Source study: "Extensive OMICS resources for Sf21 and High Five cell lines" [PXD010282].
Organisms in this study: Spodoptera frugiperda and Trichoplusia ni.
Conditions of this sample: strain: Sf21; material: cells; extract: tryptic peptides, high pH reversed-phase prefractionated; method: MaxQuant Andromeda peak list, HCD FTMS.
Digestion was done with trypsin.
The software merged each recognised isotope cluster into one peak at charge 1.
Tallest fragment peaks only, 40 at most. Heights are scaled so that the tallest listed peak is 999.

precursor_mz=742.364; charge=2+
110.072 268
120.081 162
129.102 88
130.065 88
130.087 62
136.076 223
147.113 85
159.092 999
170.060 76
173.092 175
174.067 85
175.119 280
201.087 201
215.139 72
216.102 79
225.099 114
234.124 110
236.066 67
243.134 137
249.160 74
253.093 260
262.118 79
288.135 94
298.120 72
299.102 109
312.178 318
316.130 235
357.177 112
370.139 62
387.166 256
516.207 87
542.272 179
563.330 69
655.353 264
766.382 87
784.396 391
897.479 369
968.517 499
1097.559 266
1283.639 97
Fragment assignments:
m/z 175.119: y1
m/z 312.178: y2
m/z 542.272: y4
m/z 655.353: y5
m/z 784.396: y6
m/z 897.479: y7
m/z 968.517: y8
m/z 1097.559: y9
m/z 1283.639: y10
m/z 201.087: b2
m/z 387.166: b3
m/z 516.207: b4
m/z 766.382: y6-H2O
m/z 173.092: a2
m/z 215.139: internal-IT
m/z 243.134: internal-LE
m/z 288.135: internal-EW-CO
m/z 298.120: internal-EW-H2O
m/z 316.130: internal-EW
m/z 110.072: imm. H
m/z 159.092: imm. W
Top candidate: AEWEALEITEHR
Match probability: 99%
PTMs: none | Calculated mass: 1482.7103 Da | Share of listed intensity explained: 73% | Residues whose order the peaks leave open: A1-E2, T9-E10